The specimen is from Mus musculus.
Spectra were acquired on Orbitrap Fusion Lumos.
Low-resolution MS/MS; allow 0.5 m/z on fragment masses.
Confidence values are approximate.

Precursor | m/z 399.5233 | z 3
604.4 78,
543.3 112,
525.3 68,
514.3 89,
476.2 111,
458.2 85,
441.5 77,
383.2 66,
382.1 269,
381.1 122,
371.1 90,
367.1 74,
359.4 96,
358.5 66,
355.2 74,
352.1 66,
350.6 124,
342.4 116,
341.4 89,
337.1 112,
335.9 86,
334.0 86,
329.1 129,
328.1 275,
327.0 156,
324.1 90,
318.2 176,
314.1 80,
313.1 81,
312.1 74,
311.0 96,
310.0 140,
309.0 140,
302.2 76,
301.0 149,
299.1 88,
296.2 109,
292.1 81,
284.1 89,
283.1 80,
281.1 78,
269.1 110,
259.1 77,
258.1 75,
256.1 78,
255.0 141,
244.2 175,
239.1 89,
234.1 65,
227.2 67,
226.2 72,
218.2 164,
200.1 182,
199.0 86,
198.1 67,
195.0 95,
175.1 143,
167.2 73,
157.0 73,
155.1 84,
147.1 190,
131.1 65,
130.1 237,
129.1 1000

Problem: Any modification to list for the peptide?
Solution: Yes, the peptide is modified: phosphorylation on S3.

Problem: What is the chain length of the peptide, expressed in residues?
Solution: Peptide length = 10 residues.

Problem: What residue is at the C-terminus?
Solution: K (lysine).

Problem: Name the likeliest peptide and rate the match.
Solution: AKS[Phospho]PEKEEAK
Confidence: almost certain, 99%

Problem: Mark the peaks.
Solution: y1-H2O 129.1; y1 147.1; b2 or y2-H2O 200.1; y2 218.2; b3-H3PO4 269.1; b8-H3PO4(2+) 441.5; y4 476.2; y5 604.4

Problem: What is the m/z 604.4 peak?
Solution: Ion: y5. m/z: 604.4. Corresponds to the last 5 residues (KEEAK), charge 1+.

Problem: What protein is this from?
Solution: Neurofilament heavy polypeptide (Nefh, P19246), residues 865 to 874.

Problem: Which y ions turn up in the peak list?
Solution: y1, y2, y4 and y5.